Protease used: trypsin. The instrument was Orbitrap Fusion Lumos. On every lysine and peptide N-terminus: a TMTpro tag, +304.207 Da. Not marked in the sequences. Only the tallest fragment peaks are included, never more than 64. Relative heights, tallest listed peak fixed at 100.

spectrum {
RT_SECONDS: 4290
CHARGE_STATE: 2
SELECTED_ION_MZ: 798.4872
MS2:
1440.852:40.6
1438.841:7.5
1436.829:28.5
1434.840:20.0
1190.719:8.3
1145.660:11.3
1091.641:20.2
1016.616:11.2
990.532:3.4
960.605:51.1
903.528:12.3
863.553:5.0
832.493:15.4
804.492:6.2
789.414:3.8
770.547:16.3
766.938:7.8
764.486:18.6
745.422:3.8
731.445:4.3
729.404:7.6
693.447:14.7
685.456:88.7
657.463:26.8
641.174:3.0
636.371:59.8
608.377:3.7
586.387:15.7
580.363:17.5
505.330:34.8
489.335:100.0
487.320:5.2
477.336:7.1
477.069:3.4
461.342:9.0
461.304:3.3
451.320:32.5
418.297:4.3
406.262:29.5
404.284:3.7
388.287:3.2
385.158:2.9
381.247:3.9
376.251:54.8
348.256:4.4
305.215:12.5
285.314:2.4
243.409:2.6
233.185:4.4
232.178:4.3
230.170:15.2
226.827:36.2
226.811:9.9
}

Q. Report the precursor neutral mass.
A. Evaluating 2 × (m/z − 1.00728) gives 1594.960 Da.

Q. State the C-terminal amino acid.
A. K (lysine).

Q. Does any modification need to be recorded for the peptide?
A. No.

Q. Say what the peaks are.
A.
  451.320 y1 +K
  580.363 y2 +E
  693.447 y3 +L
  764.486 y4 +A
  863.553 y5 +V
  960.605 y6 +P
  1091.641 y7 +M
  1190.719 y8 +V
  406.262 b1 +T
  505.330 b2 +V
  636.371 b3 +M
  832.493 b5 +PV
  903.528 b6 +A
  1016.616 b7 +L
  1145.660 b8 +E
  487.320 b2-H2O
  477.336 a2
  608.377 a3
  381.247 int. PVAL
  305.215 tag ion

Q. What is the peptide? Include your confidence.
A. TVMPVALEK
Match confidence: high, 99%
Other contenders: nothing close

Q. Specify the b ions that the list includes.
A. b1, b2, b3, b5, b6, b7 and b8.

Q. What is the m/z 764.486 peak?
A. The ion observed at m/z 764.486 is y4. It represents the last 4 residues (ALEK), charge 1+.